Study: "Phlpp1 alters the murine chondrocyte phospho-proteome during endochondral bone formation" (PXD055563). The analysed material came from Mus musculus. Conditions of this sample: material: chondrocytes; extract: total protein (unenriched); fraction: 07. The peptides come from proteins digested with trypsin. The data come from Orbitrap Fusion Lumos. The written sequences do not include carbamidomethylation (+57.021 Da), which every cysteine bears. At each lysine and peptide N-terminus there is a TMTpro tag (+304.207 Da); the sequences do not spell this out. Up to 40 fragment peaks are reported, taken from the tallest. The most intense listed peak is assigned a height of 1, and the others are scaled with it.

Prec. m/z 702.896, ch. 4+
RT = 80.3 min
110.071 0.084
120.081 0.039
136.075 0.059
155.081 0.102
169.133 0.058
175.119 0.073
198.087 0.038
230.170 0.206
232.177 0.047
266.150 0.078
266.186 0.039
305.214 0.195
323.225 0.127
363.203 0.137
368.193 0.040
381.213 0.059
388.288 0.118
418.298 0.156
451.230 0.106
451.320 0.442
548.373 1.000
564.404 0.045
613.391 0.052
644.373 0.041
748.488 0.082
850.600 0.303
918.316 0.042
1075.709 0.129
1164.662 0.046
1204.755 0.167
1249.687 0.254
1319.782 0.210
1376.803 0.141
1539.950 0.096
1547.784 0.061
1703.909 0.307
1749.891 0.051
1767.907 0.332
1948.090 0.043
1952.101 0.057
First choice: LKPQEN[Deamidated]GM[Oxidation]EDPPVSLPK
ID confidence: highly likely, 95%
Alternative assignments: none
Molecular formula: C106[13C]21H209N23[15N]6O38S
Calculated mass: 2807.5561 Da
Intensity explained: 63%
Cleavages seen: 10 of 16
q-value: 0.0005
Protein match: Nucleolar protein 56 (Nop56, Q9D6Z1)
Protein positions: 484-500
Organism: Mus musculus
Precursor neutral mass: 2807.555 Da
Fragment annotation: [(548.373, "y2"), (451.320, "y1"), (1767.907, "b10"), (1703.909, "b10-64"), (850.600, "b2"), (1319.782, "b6"), (305.214, "whole tag"), (1204.755, "b5"), (418.298, "b1"), (1376.803, "b7"), (1075.709, "b4"), (748.488, "y4"), (381.213, "internal PPVS"), (1749.891, "b10-18")]